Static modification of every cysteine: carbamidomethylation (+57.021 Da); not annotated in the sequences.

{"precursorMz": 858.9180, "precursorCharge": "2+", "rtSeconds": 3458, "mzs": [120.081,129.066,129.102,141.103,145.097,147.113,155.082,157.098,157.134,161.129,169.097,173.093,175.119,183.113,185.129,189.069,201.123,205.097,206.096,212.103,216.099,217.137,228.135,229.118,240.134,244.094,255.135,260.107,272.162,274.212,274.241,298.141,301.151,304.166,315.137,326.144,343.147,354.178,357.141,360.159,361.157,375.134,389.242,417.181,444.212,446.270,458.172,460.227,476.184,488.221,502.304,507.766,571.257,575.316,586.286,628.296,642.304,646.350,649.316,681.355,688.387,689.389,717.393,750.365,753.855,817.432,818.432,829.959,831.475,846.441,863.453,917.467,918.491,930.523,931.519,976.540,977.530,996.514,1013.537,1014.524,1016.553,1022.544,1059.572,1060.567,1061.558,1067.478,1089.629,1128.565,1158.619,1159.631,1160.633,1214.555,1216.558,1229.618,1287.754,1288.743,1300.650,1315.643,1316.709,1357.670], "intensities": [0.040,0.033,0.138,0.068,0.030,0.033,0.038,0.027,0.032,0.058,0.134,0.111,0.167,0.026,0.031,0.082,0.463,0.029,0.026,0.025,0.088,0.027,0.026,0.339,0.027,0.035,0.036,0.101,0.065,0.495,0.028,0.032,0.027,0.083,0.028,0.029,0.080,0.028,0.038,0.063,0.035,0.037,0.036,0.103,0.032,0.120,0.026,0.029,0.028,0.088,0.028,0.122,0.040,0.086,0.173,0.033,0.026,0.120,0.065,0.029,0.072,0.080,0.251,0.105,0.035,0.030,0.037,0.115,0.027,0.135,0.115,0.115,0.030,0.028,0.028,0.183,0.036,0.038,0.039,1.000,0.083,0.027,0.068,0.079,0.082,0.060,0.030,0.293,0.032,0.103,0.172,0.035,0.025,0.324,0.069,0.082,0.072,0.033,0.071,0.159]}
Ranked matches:
1. DIMGATNPAQ(+0.98)AAEGTIR [near certain, 99%]
Elemental formula: C70H117N21O27S
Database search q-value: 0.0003
Source protein: Nucleoside diphosphate kinase (ndk, Q1D6I7)
Location: 88-104
Protein's organism: Myxococcus xanthus
Precursor neutral mass: 1715.821 Da
Stretches of unproven order: D1-I2, G14-I16
Peak labels: {"internal-GA": 129.07, "internal-PA-CO": 141.10, "internal-AT-CO": 145.10, "internal-AT-H2O": 155.08, "internal-PA": 169.10, "internal-AT": 173.09, "y1": 175.12, "internal-MG": 189.07, "a2": 201.12, "internal-NP": 212.10, "internal-TN": 216.10, "b2": 229.12, "internal-MGA": 260.11, "internal-GTI": 272.16, "internal-PAQ(+0.98)": 298.14, "b3": 360.16, "internal-MGAT": 361.16, "b4": 417.18, "y4": 446.27, "b5": 488.22, "y10++": 507.77, "b6-H2O": 571.26, "y5": 575.32, "y6": 646.35, "y7": 717.39, "y8": 846.44, "y9": 917.47, "y10-H2O": 996.51, "y10": 1014.52, "y11": 1128.57, "y12": 1229.62, "y13": 1300.65, "y14": 1357.67}

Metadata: The sample originates from Myxococcus xanthus DK 1622. Experimental condition: strain: DK1622 derivative. Enzyme: trypsin. Recorded on Q Exactive.